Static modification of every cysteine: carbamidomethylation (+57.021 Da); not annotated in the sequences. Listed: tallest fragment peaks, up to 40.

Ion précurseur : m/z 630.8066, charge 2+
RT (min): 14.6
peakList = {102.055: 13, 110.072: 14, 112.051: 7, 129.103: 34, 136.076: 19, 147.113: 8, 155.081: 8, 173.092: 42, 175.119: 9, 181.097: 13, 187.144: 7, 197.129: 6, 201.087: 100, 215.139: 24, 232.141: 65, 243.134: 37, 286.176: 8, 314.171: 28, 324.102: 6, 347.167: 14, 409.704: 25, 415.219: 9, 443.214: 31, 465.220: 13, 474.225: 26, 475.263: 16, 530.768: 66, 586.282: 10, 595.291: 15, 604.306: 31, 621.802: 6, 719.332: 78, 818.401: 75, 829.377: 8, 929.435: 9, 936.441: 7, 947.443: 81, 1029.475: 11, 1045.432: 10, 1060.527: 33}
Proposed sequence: QGSGSGQSPSRGR, high
PTMs: none
Precursor mass error: +1.6 ppm
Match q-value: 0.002
Protein: Hornerin (HRNR, Q86YZ3)
Organism: Homo sapiens
Residues whose order the peaks leave open: Q1-P9, S10-R11
Fragment annotation: y1 +R = 175.12, y2 +G = 232.14, y4 +SR = 475.26, b11 = 1029.48, precursor-H2O++ = 621.80

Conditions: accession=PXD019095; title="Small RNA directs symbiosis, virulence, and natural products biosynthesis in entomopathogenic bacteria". The sample is from Photorhabdus laumondii. Protein digestion was performed with trypsin. Instrument | Q Exactive.